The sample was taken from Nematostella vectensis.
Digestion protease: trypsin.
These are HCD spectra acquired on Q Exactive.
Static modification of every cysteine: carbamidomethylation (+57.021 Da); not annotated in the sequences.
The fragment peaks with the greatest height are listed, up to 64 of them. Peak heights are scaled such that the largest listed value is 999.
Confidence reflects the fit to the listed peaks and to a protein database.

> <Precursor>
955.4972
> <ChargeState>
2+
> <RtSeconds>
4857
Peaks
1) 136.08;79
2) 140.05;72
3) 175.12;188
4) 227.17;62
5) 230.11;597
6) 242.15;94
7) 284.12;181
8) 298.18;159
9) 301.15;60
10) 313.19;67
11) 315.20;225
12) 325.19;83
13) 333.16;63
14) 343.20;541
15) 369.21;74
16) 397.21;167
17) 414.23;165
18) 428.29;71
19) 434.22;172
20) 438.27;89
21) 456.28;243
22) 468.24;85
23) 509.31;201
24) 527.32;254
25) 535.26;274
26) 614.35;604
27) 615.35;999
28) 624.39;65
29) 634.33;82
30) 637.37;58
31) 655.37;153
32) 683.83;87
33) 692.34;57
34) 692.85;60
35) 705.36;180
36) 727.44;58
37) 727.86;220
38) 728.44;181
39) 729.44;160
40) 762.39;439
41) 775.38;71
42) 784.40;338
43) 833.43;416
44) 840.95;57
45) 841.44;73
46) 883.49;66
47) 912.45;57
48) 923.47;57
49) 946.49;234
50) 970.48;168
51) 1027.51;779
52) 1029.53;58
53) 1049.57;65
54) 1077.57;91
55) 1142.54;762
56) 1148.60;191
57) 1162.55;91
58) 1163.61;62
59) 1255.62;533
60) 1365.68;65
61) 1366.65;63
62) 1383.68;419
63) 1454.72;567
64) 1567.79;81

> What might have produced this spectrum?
{"TGALLAQLDGHAGAVTCVR": "99%"}

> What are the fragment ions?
{"y10": 1027.51, "y11": 1142.54, "b3": 230.11, "y14": 1454.72, "b4": 343.20, "y12": 1255.62, "y7": 762.39, "y13": 1383.68, "y8": 833.43, "y15(2+)": 784.40, "y4": 535.26, "b6": 527.32, "b5": 456.28, "precursor-H2O(2+)": 946.49, "a4": 315.20, "y14(2+)": 727.86, "b6-H2O": 509.31, "b12": 1148.60, "y1": 175.12, "y3": 434.22, "y9": 970.48, "b7": 655.37, "internal-QL": 242.15, "b11": 1077.57, "b5-H2O": 438.27, "y13-NH3(2+)": 683.83, "b4-H2O": 325.19, "y5": 634.33, "y15": 1567.79, "a5": 428.29, "internal-LAQ": 313.19, "b9": 883.49, "y13-H2O": 1365.68, "a11": 1049.57, "y13-NH3": 1366.65, "internal-LL": 227.17, "y13(2+)+i": 692.85, "b7-H2O": 637.37, "y13(2+)": 692.34, "y16(2+)": 840.95}

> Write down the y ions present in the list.
y1, y3, y4, y5, y7, y8, y9, y10, y11, y12, y13, y14, y15 and y16.

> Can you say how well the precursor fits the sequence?
The theoretical m/z is 955.4993, which gives an error of -2.2 ppm.

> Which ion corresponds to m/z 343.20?
m/z 343.20 = b4; the first 4 residues (TGAL), charge 1+.